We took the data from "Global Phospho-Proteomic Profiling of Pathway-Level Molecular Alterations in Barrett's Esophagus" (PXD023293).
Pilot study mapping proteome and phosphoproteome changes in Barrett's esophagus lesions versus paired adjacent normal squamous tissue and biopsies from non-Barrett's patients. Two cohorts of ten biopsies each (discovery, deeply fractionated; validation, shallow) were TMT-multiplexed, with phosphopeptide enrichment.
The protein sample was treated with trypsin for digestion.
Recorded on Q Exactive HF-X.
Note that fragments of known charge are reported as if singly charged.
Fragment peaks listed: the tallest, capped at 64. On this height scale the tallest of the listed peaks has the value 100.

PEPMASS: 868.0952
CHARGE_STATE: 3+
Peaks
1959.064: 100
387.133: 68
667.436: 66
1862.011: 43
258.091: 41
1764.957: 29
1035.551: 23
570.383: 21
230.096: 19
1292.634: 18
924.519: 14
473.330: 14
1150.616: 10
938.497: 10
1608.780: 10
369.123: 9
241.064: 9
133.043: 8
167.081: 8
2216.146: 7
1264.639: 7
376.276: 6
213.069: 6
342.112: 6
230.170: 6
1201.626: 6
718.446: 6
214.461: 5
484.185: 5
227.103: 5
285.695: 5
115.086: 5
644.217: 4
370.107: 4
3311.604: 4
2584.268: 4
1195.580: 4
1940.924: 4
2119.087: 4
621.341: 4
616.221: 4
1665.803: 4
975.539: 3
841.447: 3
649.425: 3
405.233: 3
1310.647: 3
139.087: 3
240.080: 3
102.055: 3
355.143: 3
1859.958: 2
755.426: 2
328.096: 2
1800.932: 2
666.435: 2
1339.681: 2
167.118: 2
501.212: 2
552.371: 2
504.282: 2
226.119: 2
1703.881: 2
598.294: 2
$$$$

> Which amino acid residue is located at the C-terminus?
Lysine [K].

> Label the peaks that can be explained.
102.055 Imm-E | 133.043 a1 | 227.103 PE internal | 230.096 a2 | 230.170 whole tag | 240.080 b2-H2O | 258.091 b2 | 285.695 y3(2+) | 355.143 PC(cam)P internal | 369.123 b3-H2O | 376.276 y1 | 387.133 b3 | 473.330 y2 | 484.185 b4 | 552.371 y3-H2O | 570.383 y3 | 616.221 a5 | 644.217 b5 | 649.425 y4-H2O | 667.436 y4 | 841.447 PK(tmt)C(cam)PE internal | 924.519 y6 | 938.497 PPK(tmt)C(cam)PE internal | 1035.551 y7-H2O | 1150.616 y8 | 1264.639 a9 | 1292.634 b9 | 1310.647 y9 | 1764.957 y11 | 1862.011 y12 | 1959.064 y13 | 2119.087 y14 | 2216.146 y15

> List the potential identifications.
C(cam)PEPC(cam)PPPK(tmt)C(cam)PEPC(cam)PPPK(tmt)
Confidence: confident, 99%

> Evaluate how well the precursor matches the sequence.
The expected m/z is 868.0945, making the error +0.8 ppm.

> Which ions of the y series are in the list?
y1, y2, y3, y4, y6, y8, y9, y11, y12, y13, y14 and y15.

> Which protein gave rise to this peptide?
Small proline-rich protein 2A (SPRR2A, P35326), residues 23 to 40 (not unique: other genes encoding it, 2).